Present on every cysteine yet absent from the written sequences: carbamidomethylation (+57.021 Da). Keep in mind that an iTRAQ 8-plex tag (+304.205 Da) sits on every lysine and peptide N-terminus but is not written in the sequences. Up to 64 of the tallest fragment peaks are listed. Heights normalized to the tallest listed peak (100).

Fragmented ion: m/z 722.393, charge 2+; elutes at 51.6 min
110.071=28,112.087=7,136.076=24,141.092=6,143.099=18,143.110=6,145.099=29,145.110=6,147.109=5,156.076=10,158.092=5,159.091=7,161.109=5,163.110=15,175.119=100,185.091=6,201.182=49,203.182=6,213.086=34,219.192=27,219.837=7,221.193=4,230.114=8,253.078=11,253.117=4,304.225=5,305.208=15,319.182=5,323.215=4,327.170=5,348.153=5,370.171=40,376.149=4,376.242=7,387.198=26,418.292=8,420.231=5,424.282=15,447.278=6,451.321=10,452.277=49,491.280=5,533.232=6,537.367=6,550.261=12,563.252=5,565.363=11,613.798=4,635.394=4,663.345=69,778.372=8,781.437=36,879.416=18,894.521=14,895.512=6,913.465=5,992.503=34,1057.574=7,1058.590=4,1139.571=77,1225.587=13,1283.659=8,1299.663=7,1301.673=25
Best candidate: FLTDLYPDR (prob. 99%)
PTMs: only the fixed ones
Formula: C60[13C]7H102N15[15N]O19
Calculated mass: 1442.7712 Da
Intensity explained: 52%
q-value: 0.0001
Observed mass: 1442.771 Da
Cleavage: one end was not made by the enzyme
Peak assignments: 175.119 -> y1+ | 387.198 -> y3+ | 550.261 -> y4+ | 663.345 -> y5+ | 778.372 -> y6+ | 879.416 -> y7+ | 992.503 -> y8+ | 452.277 -> b1+ | 565.363 -> b2+ | 781.437 -> b4+ | 894.521 -> b5+ | 1057.574 -> b6+ | 158.092 -> y1-NH3+ | 370.171 -> y3-NH3+ | 533.232 -> y4-NH3+ | 424.282 -> a1+ | 537.367 -> a2+ | 185.091 -> int(PD-CO) | 213.086 -> int(PD) | 376.149 -> int(YPD) | 112.087 -> immonium R-NH3 | 136.076 -> immonium Y

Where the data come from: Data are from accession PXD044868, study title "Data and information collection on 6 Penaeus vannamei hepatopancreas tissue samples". The specimen is from Penaeus vannamei. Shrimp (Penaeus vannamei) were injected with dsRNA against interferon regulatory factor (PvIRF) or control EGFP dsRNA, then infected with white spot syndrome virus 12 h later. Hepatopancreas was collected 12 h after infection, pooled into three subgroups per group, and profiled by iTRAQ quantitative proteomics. Conditions of this sample: material: hepatopancreas; treatment: white spot syndrome virus infection; time: 12 h post infection. The proteins were cleaved with trypsin. Source instrument: Q Exactive HF.